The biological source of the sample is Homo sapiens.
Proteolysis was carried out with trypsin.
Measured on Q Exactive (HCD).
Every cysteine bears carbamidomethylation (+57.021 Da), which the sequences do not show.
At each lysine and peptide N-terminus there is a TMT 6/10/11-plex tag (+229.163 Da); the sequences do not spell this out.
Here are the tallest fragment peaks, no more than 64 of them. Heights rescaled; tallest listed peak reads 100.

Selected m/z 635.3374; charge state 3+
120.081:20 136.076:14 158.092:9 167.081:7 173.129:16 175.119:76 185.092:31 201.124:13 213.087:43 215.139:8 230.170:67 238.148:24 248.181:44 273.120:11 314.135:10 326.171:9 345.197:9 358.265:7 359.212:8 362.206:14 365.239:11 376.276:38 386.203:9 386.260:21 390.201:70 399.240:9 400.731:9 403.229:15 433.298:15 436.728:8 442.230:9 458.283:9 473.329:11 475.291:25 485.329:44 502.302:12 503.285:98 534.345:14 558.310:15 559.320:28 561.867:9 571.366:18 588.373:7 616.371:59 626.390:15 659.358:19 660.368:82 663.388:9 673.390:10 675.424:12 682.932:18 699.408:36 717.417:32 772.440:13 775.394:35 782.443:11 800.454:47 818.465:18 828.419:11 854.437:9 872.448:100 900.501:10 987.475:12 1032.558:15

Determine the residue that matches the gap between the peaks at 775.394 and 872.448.
Here the gap is 97.054, a match for proline (P) with its residue mass of 97.053.

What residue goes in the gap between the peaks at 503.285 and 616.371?
The gap equals 113.086 and corresponds to leucine or isoleucine (L/I), which has a residue mass of 113.084.

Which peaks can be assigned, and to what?
175.12 -> y1 +R | 403.23 -> y3 +ID | 502.30 -> y4 +V | 559.32 -> y5 +G | 660.37 -> y6 +T | 775.39 -> y7 +D | 872.45 -> y8 +P | 436.73 -> y8^2+ | 987.48 -> y9 +D | 390.20 -> b1 +C | 503.29 -> b2 +I | 616.37 -> b3 +L | 717.42 -> b4 +T | 818.47 -> b5 +T | 1032.56 -> b7 +VD | 158.09 -> y1-17 | 273.12 -> y2-17 | 386.20 -> y3-17 | 854.44 -> y8-18 | 699.41 -> b4-18 | 800.45 -> b5-18 | 362.21 -> a1 | 475.29 -> a2 | 588.37 -> a3 | 173.13 -> int. TV-28 | 185.09 -> int. DP-28 | 201.12 -> int. TV | 213.09 -> int. DP | 215.14 -> int. LT | 314.14 -> int. PDT | 230.17 -> intact tag

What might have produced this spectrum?
#1 CILTTVDPDTGVIDR, very strong

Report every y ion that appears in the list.
y1, y3, y4, y5, y6, y7, y8 and y9.